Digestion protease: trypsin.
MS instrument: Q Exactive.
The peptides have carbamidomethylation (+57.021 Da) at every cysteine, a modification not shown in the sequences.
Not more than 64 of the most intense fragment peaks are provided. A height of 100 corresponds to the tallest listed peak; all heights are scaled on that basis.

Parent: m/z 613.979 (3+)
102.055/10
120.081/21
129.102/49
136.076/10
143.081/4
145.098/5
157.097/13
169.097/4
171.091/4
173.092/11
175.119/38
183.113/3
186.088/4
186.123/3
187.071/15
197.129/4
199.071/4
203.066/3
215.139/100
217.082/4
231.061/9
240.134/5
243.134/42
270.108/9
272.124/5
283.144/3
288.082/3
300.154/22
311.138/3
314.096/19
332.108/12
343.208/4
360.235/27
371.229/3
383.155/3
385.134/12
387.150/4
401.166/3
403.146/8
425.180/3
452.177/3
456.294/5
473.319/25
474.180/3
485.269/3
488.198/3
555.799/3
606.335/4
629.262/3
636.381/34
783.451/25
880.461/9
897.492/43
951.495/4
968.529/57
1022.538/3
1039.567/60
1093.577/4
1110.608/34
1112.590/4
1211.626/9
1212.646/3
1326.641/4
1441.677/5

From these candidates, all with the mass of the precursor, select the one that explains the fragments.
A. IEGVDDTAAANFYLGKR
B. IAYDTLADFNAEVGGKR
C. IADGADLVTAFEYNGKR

(A)
The b and y ions that match come to 12 for A, 2 for B and 3 for C.

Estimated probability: 0.99
What each peak is:
ion	m/z
Imm-E	102.055
Imm-F	120.081
internal GV-CO	129.102
Imm-Y	136.076
internal AA	143.081
internal TA-CO	145.098
internal GV	157.097
internal TA	173.092
y1	175.119
internal AN	186.088
internal GK	186.123
internal EG	187.071
internal DT-H2O	199.071
internal DD-CO	203.066
a2	215.139
internal DT	217.082
internal DD	231.061
b2	243.134
internal GVD	272.124
internal FY-CO	283.144
b3	300.154
internal FY	311.138
internal DDT-H2O	314.096
internal DDT	332.108
y3-NH3	343.208
y3	360.235
internal GVDD	387.150
internal EGVD	401.166
internal DDTA	403.146
internal NFY	425.180
y4-NH3	456.294
y4	473.319
y11^2	606.335
y5	636.381
y6	783.451
y7-NH3	880.461
y7	897.492
y8-NH3	951.495
y8	968.529
y9-NH3	1022.538
y9	1039.567
y10-NH3	1093.577
y10	1110.608